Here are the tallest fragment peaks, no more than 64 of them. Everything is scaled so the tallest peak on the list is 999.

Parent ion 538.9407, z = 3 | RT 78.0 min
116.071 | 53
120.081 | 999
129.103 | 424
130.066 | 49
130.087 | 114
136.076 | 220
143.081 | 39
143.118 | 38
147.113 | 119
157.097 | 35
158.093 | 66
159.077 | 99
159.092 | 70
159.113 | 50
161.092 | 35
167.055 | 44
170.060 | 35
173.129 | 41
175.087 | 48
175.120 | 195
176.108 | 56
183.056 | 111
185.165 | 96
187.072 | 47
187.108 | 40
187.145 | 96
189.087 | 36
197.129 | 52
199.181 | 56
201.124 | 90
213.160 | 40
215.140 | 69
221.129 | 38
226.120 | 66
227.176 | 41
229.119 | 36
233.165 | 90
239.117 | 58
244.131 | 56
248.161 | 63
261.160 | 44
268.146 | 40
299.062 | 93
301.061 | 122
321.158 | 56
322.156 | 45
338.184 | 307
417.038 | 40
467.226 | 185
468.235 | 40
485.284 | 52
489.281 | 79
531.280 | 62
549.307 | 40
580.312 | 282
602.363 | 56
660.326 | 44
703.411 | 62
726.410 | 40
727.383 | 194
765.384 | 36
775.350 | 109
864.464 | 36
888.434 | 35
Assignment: STDKVEDIFLEYR [near certain]
Share of listed intensity explained: 52%
Bond coverage: 9 of 12
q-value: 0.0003
Protein match: Elongation factor P (efp, Q1Q3K7)
Location: 56-68
Taxon: Kuenenia stuttgartiensis
Order not shown by the fragments: S1-T2, D3-V5
Explained peaks: 175.12 y1, 338.18 y2, 467.23 y3, 580.31 y4, 727.38 y5, 189.09 b2, 531.28 b5, 660.33 b6, 775.35 b7, 888.43 b8, 158.09 y1-NH3, 321.16 y2-NH3, 322.16 b6-NH3^2, 161.09 a2, 201.12 internal-VE-CO, 229.12 internal-VE, 233.17 internal-IF-CO, 244.13 internal-DK, 261.16 internal-IF, 120.08 immonium F, 136.08 immonium Y

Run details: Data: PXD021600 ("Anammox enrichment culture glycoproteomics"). Species listed for the study: Candidatus Kuenenia stuttgartensis and Candidatus Brocadia sapporoensis. Conditions of this sample: material: enrichment culture biomass. Digestion of the proteins employed trypsin. Instrument = Q Exactive; fragmentation = HCD.